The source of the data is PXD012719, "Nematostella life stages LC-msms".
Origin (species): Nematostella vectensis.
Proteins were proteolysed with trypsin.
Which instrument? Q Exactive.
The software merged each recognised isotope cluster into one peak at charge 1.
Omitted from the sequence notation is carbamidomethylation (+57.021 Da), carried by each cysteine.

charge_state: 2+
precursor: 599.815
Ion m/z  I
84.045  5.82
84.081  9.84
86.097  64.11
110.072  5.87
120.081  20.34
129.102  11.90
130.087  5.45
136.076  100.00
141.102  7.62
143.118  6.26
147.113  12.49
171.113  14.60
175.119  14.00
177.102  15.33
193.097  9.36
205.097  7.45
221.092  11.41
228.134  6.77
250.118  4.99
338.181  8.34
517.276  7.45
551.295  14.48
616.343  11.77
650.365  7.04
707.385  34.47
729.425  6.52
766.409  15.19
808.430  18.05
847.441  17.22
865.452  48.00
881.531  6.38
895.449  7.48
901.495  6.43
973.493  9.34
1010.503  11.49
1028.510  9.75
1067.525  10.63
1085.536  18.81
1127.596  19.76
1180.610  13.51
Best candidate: LGYGTGVNVYR [almost certain]
Modifications: none; Elemental formula: C54H83N15O16; Theoretical neutral mass: 1197.6142 Da; Cleavages seen: 9 of 10; Source protein: Protein kinase domain-containing protein (NEMVEDRAFT_v1g114199, A7SDK2); Precursor neutral mass: 1197.615 Da
Explained peaks:
imm(L/I): 86.097
imm(Y): 136.076
a2: 143.118
b2: 171.113
y1: 175.119
GY-CO internal: 193.097
GY internal: 221.092
y2: 338.181
y4: 551.295
y5: 650.365
y6: 707.385
y7: 808.430
y8-H2O: 847.441
y8: 865.452
y9-H2O: 1010.503
y9: 1028.510
y10-H2O: 1067.525
y10: 1085.536